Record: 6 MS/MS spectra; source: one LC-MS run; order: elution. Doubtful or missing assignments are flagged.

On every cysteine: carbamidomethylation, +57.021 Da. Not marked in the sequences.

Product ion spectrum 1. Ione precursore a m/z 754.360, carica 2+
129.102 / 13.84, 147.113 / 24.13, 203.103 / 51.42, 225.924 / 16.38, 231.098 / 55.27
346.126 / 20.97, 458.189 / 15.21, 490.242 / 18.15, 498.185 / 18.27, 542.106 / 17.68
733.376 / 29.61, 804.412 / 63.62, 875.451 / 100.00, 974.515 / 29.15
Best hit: TEDSTVAAGDVDVTK 99%
Peak assignments: [(129.102, "y1-18"), (147.113, "y1"), (203.103, "a2"), (231.098, "b2"), (346.126, "b3"), (733.376, "y7"), (804.412, "y8"), (875.451, "y9"), (974.515, "y10")]

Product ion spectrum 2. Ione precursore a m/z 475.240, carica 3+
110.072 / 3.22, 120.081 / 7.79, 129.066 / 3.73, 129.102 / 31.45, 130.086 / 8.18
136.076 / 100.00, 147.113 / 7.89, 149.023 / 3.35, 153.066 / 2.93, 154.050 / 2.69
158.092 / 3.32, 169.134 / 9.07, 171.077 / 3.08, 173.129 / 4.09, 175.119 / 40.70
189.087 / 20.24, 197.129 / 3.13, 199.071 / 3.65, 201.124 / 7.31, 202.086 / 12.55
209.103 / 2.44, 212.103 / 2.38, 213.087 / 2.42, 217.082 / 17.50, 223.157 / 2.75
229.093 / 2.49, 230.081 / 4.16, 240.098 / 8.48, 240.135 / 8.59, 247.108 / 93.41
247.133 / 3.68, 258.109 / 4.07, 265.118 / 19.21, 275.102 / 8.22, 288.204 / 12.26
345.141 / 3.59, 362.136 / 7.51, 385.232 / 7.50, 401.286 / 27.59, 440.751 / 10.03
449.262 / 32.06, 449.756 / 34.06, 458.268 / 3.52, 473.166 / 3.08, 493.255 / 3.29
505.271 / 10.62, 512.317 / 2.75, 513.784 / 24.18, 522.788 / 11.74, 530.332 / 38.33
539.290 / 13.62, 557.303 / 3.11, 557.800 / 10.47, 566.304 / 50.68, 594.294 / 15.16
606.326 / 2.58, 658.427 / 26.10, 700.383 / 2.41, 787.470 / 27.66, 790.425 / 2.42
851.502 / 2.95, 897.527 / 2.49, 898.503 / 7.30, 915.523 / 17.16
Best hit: EYSEQEKELIR 99%
Peak assignments: [(136.076, "immonium Y"), (158.092, "y1-17"), (175.119, "y1"), (189.087, "internal SE-28"), (199.071, "internal SE-18"), (217.082, "internal SE"), (240.098, "internal EQ-18"), (258.109, "internal EQ"), (265.118, "a2"), (275.102, "b2-18"), (288.204, "y2"), (345.141, "internal SEQ"), (362.136, "b3-18"), (385.232, "y6-18^2"), (401.286, "y3"), (449.262, "y7-18^2"), (449.756, "y7-17^2"), (458.268, "y7^2"), (512.317, "y4-18"), (513.784, "y8-18^2"), (522.788, "y8^2"), (530.332, "y4"), (557.303, "y9-18^2"), (566.304, "y9^2"), (658.427, "y5"), (787.470, "y6"), (898.503, "y7-17"), (915.523, "y7")]

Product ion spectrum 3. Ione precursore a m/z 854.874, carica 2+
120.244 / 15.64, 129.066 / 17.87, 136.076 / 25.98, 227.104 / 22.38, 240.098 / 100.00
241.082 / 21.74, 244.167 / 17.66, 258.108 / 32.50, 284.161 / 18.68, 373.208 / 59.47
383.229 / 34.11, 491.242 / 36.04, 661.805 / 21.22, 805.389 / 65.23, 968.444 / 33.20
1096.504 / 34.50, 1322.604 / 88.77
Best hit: EQEPEQYWQSAGEK 90%
Peak assignments: [(129.066, "internal AG"), (136.076, "immonium Y"), (227.104, "internal EP"), (240.098, "b2-18"), (241.082, "b2-17"), (258.108, "b2"), (491.242, "y5"), (661.805, "y11^2"), (805.389, "y7"), (968.444, "y8"), (1096.504, "y9"), (1322.604, "y11")]

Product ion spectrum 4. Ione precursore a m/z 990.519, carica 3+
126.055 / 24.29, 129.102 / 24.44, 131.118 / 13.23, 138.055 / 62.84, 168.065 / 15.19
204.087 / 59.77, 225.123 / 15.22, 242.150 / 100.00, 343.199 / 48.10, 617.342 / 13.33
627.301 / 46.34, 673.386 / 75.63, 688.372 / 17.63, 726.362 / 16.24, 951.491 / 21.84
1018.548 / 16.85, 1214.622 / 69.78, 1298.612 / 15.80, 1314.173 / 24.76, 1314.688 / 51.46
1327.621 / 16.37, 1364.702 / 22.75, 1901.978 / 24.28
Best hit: IQTPTDDVVVPYDKLAPLSEDPAETKK 60%
Peak assignments: [(129.102, "y1-18"), (225.123, "b2-17"), (242.150, "b2"), (343.199, "b3"), (627.301, "internal PTDDVV"), (673.386, "y6"), (951.491, "y17^2"), (1214.622, "y11"), (1314.173, "y24^2"), (1364.702, "y25^2"), (1901.978, "y17")]

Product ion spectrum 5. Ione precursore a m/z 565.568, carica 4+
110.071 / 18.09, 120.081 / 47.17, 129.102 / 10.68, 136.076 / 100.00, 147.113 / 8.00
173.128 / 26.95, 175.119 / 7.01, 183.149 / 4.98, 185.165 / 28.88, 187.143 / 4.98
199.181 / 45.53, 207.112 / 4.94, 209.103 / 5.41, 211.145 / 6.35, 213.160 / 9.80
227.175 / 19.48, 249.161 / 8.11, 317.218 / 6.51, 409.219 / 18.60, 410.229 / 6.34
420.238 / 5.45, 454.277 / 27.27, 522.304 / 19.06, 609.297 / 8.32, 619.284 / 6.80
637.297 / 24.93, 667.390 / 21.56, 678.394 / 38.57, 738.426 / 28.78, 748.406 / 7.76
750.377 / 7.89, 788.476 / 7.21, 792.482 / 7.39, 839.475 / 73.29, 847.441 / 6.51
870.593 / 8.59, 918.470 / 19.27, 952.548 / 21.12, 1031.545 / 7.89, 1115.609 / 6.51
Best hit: ILEEAGHLPLAYITANVHGLK 99%
Peak assignments: [(110.071, "immonium H"), (129.102, "y1-18"), (136.076, "immonium Y"), (147.113, "y1"), (183.149, "internal LP-28"), (199.181, "a2"), (211.145, "internal LP"), (227.175, "b2"), (317.218, "y3"), (420.238, "y8^2"), (454.277, "y4"), (667.390, "y6"), (738.426, "y7"), (750.377, "b7"), (839.475, "y8"), (952.548, "y9"), (1115.609, "y10")]

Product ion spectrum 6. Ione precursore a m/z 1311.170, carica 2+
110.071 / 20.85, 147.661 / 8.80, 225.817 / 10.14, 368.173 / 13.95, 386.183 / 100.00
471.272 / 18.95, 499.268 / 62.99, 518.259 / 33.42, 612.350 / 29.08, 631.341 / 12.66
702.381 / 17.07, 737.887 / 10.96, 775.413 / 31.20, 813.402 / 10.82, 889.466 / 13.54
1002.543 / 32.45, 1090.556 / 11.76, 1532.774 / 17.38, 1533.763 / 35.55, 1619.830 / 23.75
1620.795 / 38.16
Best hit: FTHILYNLSPAELYEQAIQNEK 90%
Peak assignments: [(110.071, "immonium H"), (368.173, "b3-18"), (386.183, "b3"), (471.272, "a4"), (499.268, "b4"), (518.259, "y4"), (612.350, "b5"), (631.341, "y5"), (702.381, "y6"), (775.413, "b6"), (813.402, "y7-17"), (889.466, "b7"), (1002.543, "b8"), (1532.774, "y13")]

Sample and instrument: Sample from Solanum lycopersicum. The sample: strain: Micro-Tom; material: stamens from 10 mm floral buds. Digestion was done with trypsin. Acquired on Q Exactive.